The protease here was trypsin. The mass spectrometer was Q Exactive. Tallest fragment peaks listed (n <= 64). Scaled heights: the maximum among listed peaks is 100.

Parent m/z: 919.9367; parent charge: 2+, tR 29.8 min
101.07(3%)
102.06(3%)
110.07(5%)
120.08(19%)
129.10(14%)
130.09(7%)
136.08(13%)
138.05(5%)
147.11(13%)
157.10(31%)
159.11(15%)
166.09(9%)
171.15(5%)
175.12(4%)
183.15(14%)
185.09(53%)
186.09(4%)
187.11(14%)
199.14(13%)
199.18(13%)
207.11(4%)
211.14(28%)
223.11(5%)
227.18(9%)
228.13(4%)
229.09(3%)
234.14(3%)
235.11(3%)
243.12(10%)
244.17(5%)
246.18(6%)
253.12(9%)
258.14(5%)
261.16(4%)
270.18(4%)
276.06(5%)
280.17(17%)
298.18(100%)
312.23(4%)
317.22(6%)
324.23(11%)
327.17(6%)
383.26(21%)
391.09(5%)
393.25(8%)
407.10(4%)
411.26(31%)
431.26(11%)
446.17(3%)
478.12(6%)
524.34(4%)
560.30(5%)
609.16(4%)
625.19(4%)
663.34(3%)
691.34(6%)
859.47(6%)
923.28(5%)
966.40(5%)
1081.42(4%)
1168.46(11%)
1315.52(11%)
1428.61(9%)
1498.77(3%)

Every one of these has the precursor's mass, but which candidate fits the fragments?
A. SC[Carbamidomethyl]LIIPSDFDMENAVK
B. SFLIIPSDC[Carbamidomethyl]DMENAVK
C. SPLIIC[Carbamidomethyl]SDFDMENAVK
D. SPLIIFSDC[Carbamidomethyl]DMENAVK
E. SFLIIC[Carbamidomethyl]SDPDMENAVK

D
Ion types: b and y; matched: 6 for A, 10 for B, 12 for C, 15 for D and 7 for E.

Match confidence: very strong
Peak assignments: [(102.06, "imm(E)"), (120.08, "imm(F)"), (129.10, "y_1-H2O"), (130.09, "y_1-NH3"), (147.11, "y_1"), (157.10, "a_2"), (183.15, "internal PL-CO"), (185.09, "b_2"), (186.09, "internal NA"), (199.18, "internal LI-CO"), (207.11, "internal FS-CO"), (211.14, "internal PL"), (227.18, "internal LI"), (235.11, "internal FS"), (246.18, "y_2"), (261.16, "internal IF"), (270.18, "a_3"), (276.06, "internal DC[Carbamidomethyl]"), (280.17, "b_3-H2O"), (298.18, "b_3"), (317.22, "y_3"), (324.23, "internal PLI"), (383.26, "a_4"), (391.09, "internal DC[Carbamidomethyl]D"), (393.25, "b_4-H2O"), (407.10, "internal C[Carbamidomethyl]DM"), (411.26, "b_4"), (431.26, "y_4"), (446.17, "internal MENA"), (478.12, "internal SDC[Carbamidomethyl]D"), (524.34, "b_5"), (560.30, "y_5"), (691.34, "y_6"), (966.40, "y_8"), (1081.42, "y_9"), (1168.46, "y_10"), (1315.52, "y_11"), (1428.61, "y_12")]